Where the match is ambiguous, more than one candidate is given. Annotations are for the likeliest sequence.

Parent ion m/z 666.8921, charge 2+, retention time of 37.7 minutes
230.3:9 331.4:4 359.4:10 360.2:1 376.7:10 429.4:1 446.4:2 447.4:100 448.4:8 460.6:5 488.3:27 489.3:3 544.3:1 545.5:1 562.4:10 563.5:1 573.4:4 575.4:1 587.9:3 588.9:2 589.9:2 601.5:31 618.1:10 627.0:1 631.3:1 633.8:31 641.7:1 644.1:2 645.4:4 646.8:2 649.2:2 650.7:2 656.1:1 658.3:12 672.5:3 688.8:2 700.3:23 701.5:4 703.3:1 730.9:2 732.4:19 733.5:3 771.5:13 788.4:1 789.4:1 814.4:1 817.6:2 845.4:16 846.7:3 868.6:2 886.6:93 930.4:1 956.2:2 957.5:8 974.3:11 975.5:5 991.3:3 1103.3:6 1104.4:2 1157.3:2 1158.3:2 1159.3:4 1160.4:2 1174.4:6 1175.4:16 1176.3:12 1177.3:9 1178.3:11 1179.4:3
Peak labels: 331.4 a1 | 359.4 b1 | 360.2 b1 M+1 | 447.4 y2 | 448.4 y2 M+1 | 488.3 b2 | 489.3 b2 M+1 | 562.4 y3 | 563.5 y3 M+1 | 573.4 a3 | 601.5 b3 | 633.8 y4 | 672.5 a4 | 700.3 b4 | 701.5 b4 M+1 | 732.4 y5 | 733.5 y5 M+1 | 771.5 b5 | 845.4 y6 | 868.6 b6-H2O | 886.6 b6 | 957.5 b7
Putative IDs:
  [+229.1629]-EELVADAK[+229.1629]	confident
PTMs: a TMT 6/10/11-plex tag on the N-terminus and a TMT 6/10/11-plex tag on K8 | Chemical formula: C53[13C]8H103N11[15N]2O19 | Monoisotopic mass: 1331.7702 Da | Share of listed intensity explained: 69% | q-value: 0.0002 | Species: Homo sapiens | Observed mass: 1331.770 Da

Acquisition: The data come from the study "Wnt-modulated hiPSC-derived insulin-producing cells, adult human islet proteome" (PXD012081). The sample was prepared from Homo sapiens. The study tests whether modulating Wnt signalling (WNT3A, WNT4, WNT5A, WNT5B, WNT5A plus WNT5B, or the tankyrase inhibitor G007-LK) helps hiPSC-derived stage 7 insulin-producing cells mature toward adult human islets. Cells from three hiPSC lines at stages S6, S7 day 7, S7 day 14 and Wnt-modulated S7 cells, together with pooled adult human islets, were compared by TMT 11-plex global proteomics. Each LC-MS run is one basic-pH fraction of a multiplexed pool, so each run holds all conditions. Conditions of this sample: run type: fraction series; material: hiPSC-derived pancreatic endocrine cells and adult pancreatic islets (mixed in TMT pool); extract: basic pH reversed-phase peptide fraction. enzyme=trypsin. For these measurements the instrument was Orbitrap Fusion and fragmentation was done by CID. MS2 resolution: low (0.5 m/z tolerance).